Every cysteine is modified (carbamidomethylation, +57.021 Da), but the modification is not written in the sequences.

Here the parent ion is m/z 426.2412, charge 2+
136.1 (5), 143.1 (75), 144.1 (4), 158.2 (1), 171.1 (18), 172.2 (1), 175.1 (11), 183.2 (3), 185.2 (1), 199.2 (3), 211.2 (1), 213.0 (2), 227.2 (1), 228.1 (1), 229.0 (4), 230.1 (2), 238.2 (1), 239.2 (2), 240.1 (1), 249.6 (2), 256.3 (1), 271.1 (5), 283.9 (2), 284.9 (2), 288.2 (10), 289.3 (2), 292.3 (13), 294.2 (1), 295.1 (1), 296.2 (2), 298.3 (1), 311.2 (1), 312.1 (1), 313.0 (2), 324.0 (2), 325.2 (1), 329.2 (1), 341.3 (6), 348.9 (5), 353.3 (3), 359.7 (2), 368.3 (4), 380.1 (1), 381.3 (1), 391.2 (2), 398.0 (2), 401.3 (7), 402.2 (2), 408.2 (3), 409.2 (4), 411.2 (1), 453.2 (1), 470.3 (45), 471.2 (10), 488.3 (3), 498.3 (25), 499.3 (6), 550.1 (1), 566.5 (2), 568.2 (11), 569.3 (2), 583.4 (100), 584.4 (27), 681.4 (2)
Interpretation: GLLS(+79.97)ILR (prob. 0.50); else GLIS(+79.97)LLR (prob. 0.50)
The I/L forms fit the peaks equally well.
Fragment matches, taking the likeliest candidate:
136.1 5 unassigned
143.1 75 a2
144.1 4 unassigned
158.2 1 unassigned
171.1 18 b2
172.2 1 unassigned
175.1 11 y1
183.2 3 unassigned
185.2 1 unassigned
199.2 3 unassigned
211.2 1 unassigned
213.0 2 unassigned
227.2 1 unassigned
228.1 1 unassigned
229.0 4 unassigned
230.1 2 unassigned
238.2 1 unassigned
239.2 2 unassigned
240.1 1 unassigned
249.6 2 unassigned
256.3 1 unassigned
271.1 5 unassigned
283.9 2 unassigned
284.9 2 unassigned
288.2 10 y2
289.3 2 unassigned
292.3 13 y5-H3PO4(2+)
294.2 1 unassigned
295.1 1 unassigned
296.2 2 unassigned
298.3 1 unassigned
311.2 1 unassigned
312.1 1 unassigned
313.0 2 unassigned
324.0 2 unassigned
325.2 1 unassigned
329.2 1 unassigned
341.3 6 y5(2+)
348.9 5 y6-H3PO4(2+)
353.3 3 b4-H3PO4
359.7 2 unassigned
368.3 4 unassigned
380.1 1 unassigned
381.3 1 unassigned
391.2 2 unassigned
398.0 2 unassigned
401.3 7 y3
402.2 2 y3 13C
408.2 3 unassigned
409.2 4 unassigned
411.2 1 unassigned
453.2 1 unassigned
470.3 45 y4-H3PO4
471.2 10 y4-H3PO4 13C
488.3 3 unassigned
498.3 25 unassigned
499.3 6 unassigned
550.1 1 unassigned
566.5 2 unassigned
568.2 11 y4
569.3 2 y4 13C
583.4 100 y5-H3PO4
584.4 27 y5-H3PO4 13C
681.4 2 unassigned

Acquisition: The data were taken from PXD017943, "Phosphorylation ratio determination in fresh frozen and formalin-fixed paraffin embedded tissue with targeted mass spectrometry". Origin (species): Homo sapiens. Sample conditions: material: fresh frozen brain tissue; clinical group: normal brain. The spectra were recorded on Orbitrap Fusion Lumos. Expect fragment mass errors of up to 0.5 m/z.